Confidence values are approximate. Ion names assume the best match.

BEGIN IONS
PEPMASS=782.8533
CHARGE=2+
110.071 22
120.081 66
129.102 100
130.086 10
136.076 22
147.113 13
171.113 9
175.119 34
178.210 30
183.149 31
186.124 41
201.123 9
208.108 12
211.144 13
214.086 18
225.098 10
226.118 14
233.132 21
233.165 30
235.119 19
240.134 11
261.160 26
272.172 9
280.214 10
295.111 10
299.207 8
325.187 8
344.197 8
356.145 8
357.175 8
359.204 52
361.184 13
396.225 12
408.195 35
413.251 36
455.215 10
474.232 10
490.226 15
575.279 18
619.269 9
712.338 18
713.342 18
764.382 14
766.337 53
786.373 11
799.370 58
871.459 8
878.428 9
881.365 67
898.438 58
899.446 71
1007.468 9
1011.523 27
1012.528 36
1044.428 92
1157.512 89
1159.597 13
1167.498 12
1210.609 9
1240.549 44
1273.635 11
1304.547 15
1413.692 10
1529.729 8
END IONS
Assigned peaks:
175.119	y1 +R
361.184	y3 +GE
490.226	y4 +E
619.269	y5 +E
766.337	y6 +F
881.365	y7 +D
1044.428	y8 +Y
1157.512	y9 +L
1304.547	y10 +M(ox)
261.160	b2 +IF
408.195	b3 +M(ox)
799.370	b6 +LYD
1240.549	y10-CH4SO
344.197	b3-CH4SO
233.165	a2
120.081	immonium F
136.076	immonium Y
ID: IFM(ox)LYDFEEGER [almost certain]
PTMs: oxidation on M3; Molecular formula: C71H101N15O23S; Error: +0.3 ppm; Intensity explained: 42%; Backbone bonds with an ion: 9 of 11; Stretches of unproven order: I1-F2, G10-E11

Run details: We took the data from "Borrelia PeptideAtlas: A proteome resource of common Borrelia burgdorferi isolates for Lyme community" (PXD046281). The material is from Borreliella burgdorferi. Sample conditions: run type: fraction series; strain: B31-5A4; extract: total proteome, high pH reversed-phase fractionation; fraction: fraction 13.